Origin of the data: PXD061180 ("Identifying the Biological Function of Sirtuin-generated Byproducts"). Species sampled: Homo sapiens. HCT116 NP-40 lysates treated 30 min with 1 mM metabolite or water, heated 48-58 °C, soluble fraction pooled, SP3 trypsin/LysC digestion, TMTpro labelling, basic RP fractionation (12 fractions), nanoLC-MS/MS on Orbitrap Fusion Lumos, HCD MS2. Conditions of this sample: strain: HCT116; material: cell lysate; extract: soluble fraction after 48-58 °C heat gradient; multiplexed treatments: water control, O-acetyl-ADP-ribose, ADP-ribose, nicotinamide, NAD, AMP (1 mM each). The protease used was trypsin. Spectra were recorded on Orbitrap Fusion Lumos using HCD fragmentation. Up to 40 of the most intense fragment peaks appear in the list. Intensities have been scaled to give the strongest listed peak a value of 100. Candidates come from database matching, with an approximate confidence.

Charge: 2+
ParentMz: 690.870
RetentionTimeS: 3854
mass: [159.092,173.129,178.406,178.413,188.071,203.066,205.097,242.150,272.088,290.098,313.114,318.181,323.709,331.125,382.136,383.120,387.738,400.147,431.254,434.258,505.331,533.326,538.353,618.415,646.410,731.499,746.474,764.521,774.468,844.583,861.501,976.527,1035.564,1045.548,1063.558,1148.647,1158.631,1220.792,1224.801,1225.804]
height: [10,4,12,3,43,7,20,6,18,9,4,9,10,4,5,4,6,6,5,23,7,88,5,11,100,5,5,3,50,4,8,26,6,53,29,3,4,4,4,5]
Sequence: (+304.21)-EVIQSDSLW
ID confidence: very strong, 99%
Modified residues: a TMTpro tag on the N-terminus
Bonds covered: 8 of 8
Taxon: Homo sapiens
Specificity: one end was not made by the enzyme
Peak assignments:
immonium W: 159.092
SD internal: 203.066
y1: 205.097
IQ internal: 242.150
SDS-H2O internal: 272.088
SDS internal: 290.098
QSD-H2O internal: 313.114
y2: 318.181
QSD internal: 331.125
b1: 434.258
a2: 505.331
b2: 533.326
a3: 618.415
b3: 646.410
a4: 746.474
b4: 774.468
b5: 861.501
b6: 976.527
a7: 1035.564
b7-H2O: 1045.548
b7: 1063.558
b8-H2O: 1158.631